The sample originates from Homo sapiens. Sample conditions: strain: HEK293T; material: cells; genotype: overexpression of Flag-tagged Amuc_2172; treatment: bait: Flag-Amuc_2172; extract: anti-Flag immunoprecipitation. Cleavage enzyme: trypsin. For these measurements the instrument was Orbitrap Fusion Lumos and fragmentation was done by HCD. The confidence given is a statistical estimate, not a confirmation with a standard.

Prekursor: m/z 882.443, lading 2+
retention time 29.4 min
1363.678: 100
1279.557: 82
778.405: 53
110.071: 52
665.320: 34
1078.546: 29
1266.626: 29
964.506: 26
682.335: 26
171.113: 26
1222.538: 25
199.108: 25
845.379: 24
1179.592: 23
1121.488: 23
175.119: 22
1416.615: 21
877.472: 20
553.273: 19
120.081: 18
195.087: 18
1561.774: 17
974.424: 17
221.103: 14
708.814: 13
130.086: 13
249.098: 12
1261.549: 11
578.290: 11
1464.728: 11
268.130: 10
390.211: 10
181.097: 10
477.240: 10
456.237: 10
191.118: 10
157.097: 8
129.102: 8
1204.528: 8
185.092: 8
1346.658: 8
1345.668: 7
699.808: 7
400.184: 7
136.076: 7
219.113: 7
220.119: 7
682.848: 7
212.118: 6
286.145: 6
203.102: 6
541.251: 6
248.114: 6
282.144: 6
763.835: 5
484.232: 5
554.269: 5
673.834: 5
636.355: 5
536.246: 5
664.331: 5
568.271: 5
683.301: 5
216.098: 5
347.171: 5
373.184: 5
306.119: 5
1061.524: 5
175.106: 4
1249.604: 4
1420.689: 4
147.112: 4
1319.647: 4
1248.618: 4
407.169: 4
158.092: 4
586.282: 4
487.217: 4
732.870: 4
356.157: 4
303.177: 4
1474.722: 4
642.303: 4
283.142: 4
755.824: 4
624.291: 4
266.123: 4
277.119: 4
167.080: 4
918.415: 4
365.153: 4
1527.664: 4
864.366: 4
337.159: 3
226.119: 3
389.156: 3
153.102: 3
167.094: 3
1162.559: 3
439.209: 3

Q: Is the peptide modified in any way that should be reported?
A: No modification to report.

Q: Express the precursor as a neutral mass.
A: Neutral mass = 2 × (m/z − 1.00728) = 1762.871 Da.

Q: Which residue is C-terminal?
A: Residue: arginine (R).

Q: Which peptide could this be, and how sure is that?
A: TTPTPSTNSVLSTSTNR
Estimated probability: 99%
Next best: -

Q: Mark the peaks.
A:
mz,ion
175.119,y1
390.211,y3
477.240,y4
578.290,y5
665.320,y6
778.405,y7
877.472,y8
964.506,y9
1078.546,y10
1179.592,y11
1266.626,y12
1363.678,y13
1464.728,y14
732.870,y14 2+
1561.774,y15
203.102,b2
158.092,y1-NH3
373.184,y3-NH3
1061.524,y10-NH3
1162.559,y11-NH3
1248.618,y12-H2O
1249.604,y12-NH3
1345.668,y13-H2O
1346.658,y13-NH3
673.834,y13-NH3 2+
185.092,b2-H2O
282.144,b3-H2O
175.106,a2
171.113,internal TP-CO
181.097,internal TP-H2O
199.108,internal TP
216.098,internal TN
400.184,internal PSTN
487.217,internal PSTNS
586.282,internal PSTNSV

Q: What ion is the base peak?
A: The peak at m/z 1363.678 is assigned to y13, which represents the last 13 residues (PSTNSVLSTSTNR), charge 1+.

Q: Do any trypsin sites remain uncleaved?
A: Zero.